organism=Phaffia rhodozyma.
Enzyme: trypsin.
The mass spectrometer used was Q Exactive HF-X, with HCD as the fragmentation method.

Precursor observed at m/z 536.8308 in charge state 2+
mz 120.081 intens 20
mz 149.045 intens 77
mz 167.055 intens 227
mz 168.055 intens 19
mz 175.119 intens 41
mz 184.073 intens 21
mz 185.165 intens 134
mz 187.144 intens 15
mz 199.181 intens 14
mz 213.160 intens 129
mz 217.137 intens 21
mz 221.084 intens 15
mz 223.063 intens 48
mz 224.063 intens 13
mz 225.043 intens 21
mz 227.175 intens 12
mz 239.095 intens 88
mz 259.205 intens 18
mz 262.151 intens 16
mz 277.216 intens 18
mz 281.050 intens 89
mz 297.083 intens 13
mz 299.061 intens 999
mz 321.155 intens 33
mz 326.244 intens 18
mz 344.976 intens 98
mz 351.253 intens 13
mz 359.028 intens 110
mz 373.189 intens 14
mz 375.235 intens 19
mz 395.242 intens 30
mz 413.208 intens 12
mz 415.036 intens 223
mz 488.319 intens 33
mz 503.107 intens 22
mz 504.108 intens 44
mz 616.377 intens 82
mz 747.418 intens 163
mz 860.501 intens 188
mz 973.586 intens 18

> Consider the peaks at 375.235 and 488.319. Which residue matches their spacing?
The interval measures 113.084 and matches leucine or isoleucine (L/I), residue mass 113.084.

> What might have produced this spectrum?
VLIMQLLSR [0.99]

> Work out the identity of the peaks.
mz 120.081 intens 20 ?
mz 149.045 intens 77 ?
mz 167.055 intens 227 ?
mz 168.055 intens 19 ?
mz 175.119 intens 41 y1
mz 184.073 intens 21 ?
mz 185.165 intens 134 a2
mz 187.144 intens 15 ?
mz 199.181 intens 14 ?
mz 213.160 intens 129 b2
mz 217.137 intens 21 ?
mz 221.084 intens 15 ?
mz 223.063 intens 48 ?
mz 224.063 intens 13 ?
mz 225.043 intens 21 ?
mz 227.175 intens 12 ?
mz 239.095 intens 88 ?
mz 259.205 intens 18 ?
mz 262.151 intens 16 y2
mz 277.216 intens 18 ?
mz 281.050 intens 89 ?
mz 297.083 intens 13 ?
mz 299.061 intens 999 ?
mz 321.155 intens 33 ?
mz 326.244 intens 18 b3
mz 344.976 intens 98 ?
mz 351.253 intens 13 ?
mz 359.028 intens 110 ?
mz 373.189 intens 14 internal IMQ
mz 375.235 intens 19 y3
mz 395.242 intens 30 ?
mz 413.208 intens 12 ?
mz 415.036 intens 223 ?
mz 488.319 intens 33 y4
mz 503.107 intens 22 ?
mz 504.108 intens 44 ?
mz 616.377 intens 82 y5
mz 747.418 intens 163 y6
mz 860.501 intens 188 y7
mz 973.586 intens 18 y8

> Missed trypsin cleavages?
The peptide contains none.

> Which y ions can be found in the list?
y1, y2, y3, y4, y5, y6, y7 and y8.

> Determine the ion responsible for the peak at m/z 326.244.
m/z 326.244 is b3: the first 3 residues (VLI), charge 1+.